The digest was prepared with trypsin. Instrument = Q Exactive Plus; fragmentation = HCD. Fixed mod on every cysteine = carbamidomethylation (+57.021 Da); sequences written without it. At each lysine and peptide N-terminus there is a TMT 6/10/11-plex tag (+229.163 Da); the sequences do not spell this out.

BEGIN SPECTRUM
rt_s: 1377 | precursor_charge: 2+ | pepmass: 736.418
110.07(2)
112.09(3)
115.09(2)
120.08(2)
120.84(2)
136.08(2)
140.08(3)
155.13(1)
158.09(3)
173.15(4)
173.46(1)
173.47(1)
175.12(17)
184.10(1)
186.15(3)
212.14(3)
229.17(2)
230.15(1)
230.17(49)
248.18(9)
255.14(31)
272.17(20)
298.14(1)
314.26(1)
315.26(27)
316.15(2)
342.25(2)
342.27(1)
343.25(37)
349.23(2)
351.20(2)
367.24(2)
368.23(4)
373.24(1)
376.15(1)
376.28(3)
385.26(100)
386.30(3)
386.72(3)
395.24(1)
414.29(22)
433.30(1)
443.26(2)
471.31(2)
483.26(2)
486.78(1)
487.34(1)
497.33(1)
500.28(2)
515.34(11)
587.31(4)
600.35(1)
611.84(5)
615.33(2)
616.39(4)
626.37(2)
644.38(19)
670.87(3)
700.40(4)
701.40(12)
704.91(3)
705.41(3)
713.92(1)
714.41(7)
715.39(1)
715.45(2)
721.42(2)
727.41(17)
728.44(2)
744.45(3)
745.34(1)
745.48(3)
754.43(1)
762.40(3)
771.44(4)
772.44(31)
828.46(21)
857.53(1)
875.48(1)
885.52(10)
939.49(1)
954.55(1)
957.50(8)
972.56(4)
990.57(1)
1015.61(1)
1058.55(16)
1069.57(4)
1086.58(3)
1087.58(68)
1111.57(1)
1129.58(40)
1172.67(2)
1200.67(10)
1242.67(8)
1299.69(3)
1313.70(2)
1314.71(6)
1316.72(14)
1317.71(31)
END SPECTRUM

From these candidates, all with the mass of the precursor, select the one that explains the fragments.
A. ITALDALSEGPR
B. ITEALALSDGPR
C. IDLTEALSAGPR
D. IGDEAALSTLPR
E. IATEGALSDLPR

IATEGALSDLPR, option E.

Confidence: very high
Fragment matches: 385.26 = y3, 1087.58 = b9, 230.17 = whole tag, 1129.58 = y11, 343.25 = b1, 772.44 = b6, 255.14 = y2-NH3, 315.26 = a1, 414.29 = b2, 828.46 = y8, 272.17 = y2, 644.38 = b4, 175.12 = y1, 727.41 = precursor-H2O++, 1058.55 = y10, 701.40 = b5, 515.34 = b3, 885.52 = b7, 1200.67 = b10, 957.50 = y9, 700.40 = y6, 771.44 = y7, 368.23 = y3-NH3, 1069.57 = b9-H2O, 972.56 = b8, 616.39 = a4, 587.31 = y5, 744.45 = a6, 158.09 = y1-NH3, 112.09 = Imm-R-NH3, 386.30 = a2, 500.28 = y4, 367.24 = y3-H2O, 626.37 = b4-H2O, 1172.67 = a10, 316.15 = internal LSD, 483.26 = y4-NH3, 487.34 = a3, 1111.57 = y11-H2O, 497.33 = b3-H2O, 857.53 = a7, 754.43 = b6-H2O, 298.14 = internal LSD-H2O, 954.55 = b8-H2O, 939.49 = y9-H2O